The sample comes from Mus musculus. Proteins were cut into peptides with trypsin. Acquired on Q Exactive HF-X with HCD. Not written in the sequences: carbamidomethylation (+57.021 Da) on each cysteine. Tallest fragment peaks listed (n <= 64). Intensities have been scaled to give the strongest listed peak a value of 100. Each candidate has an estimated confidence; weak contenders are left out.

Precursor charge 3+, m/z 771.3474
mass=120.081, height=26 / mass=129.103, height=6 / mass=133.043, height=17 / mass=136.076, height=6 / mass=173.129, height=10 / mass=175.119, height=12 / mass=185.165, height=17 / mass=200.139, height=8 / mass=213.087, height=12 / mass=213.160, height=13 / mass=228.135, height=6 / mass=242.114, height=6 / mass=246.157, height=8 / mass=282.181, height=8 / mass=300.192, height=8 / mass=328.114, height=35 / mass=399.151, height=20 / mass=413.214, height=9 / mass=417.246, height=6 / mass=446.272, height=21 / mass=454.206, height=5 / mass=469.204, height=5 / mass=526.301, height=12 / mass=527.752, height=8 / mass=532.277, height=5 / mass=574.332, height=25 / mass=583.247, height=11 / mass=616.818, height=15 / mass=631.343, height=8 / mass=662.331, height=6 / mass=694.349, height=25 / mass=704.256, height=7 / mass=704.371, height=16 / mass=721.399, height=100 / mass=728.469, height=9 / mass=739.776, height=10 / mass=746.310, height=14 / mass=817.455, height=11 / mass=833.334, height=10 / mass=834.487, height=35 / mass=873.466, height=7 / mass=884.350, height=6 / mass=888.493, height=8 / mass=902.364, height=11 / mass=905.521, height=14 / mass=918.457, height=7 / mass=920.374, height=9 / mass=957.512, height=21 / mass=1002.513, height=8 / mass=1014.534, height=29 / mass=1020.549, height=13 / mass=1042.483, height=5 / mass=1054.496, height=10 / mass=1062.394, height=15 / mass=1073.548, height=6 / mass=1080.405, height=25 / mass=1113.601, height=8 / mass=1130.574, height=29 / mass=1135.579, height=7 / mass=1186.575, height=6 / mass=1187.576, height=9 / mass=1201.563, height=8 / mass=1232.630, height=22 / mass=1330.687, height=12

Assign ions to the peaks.
  175.12 y1
  246.16 y2
  446.27 y4
  574.33 y5
  721.40 y6
  834.49 y7
  905.52 y8
  1020.55 y9
  1135.58 y10
  1232.63 y11
  616.82 y11++
  454.21 b5
  583.25 b6
  746.31 b7
  920.37 b9
  1080.41 b10
  704.26 b13++
  739.78 b14++
  704.37 y6-NH3
  817.46 y7-NH3
  888.49 y8-NH3
  902.36 b9-H2O
  1062.39 b10-H2O
  213.09 int. PD
  328.11 int. PDD
  399.15 int. PDDA
  120.08 imm F
  133.04 imm C(cam)
  136.08 imm Y

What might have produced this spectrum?
SGTAHEYSSCPDDAIFQSLAR (99%)

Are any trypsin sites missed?
It has none.

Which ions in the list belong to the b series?
b5, b6, b7, b9, b10, b13 and b14.

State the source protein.
Carboxypeptidase E (Cpe, Q00493), residues 263 to 283.

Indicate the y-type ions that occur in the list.
y1, y2, y4, y5, y6, y7, y8, y9, y10 and y11.